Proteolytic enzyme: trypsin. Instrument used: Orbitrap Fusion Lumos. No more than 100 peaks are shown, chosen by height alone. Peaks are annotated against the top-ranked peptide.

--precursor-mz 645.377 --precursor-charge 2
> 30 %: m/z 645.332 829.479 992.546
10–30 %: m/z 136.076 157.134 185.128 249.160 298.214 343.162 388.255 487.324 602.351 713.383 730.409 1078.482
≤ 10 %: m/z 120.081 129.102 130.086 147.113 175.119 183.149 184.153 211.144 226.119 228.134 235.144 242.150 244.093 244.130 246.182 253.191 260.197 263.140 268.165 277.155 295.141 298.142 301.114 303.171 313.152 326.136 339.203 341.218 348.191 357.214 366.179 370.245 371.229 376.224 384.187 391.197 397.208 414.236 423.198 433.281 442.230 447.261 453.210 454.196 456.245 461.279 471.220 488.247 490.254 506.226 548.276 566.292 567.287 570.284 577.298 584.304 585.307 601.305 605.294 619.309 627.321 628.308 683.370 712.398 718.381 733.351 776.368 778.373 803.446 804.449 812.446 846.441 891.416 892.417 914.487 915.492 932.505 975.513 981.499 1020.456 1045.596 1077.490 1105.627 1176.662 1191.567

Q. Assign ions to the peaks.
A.
| m/z | ion |
|---|---|
| 147.113 | y1 +K |
| 260.197 | y2 +L |
| 388.255 | y3 +Q |
| 487.324 | y4 +V |
| 602.351 | y5 +D |
| 730.409 | y6 +Q |
| 829.479 | y7 +V |
| 992.546 | y8 +Y |
| 1105.627 | y9 +I |
| 1176.662 | y10 +A |
| 185.128 | b2 +LA |
| 298.214 | b3 +I |
| 461.279 | b4 +Y |
| 129.102 | y1-H2O |
| 130.086 | y1-NH3 |
| 370.245 | y3-H2O |
| 371.229 | y3-NH3 |
| 712.398 | y6-H2O |
| 713.383 | y6-NH3 |
| 812.446 | y7-NH3 |
| 975.513 | y8-NH3 |
| 157.134 | a2 |
| 433.281 | a4 |
| 228.134 | internal-VQ |
| 235.144 | internal-YV-CO |
| 242.150 | internal-QL |
| 244.093 | internal-QD |
| 249.160 | internal-IY-CO |
| 263.140 | internal-YV |
| 277.155 | internal-IY |
| 341.218 | internal-VQL |
| 343.162 | internal-VQD |
| 348.191 | internal-AIY |
| 376.224 | internal-IYV |
| 391.197 | internal-YVQ |
| 442.230 | internal-VQDV |
| 447.261 | internal-AIYV |
| 456.245 | internal-DVQL |
| 471.220 | internal-QDVQ |
| 506.226 | internal-YVQD |
| 136.076 | Imm-Y |

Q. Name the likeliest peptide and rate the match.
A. LAIYVQDVQLK, 0.99

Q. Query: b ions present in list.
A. b2, b3 and b4.

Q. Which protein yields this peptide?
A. Malate dehydrogenase (g.14850, A0A1B6EZH5, Cuerna arida), residues 50 to 60.

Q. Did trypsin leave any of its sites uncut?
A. No.

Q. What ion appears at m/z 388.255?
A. m/z 388.255 represents y3, namely the last 3 residues (QLK), charge 1+.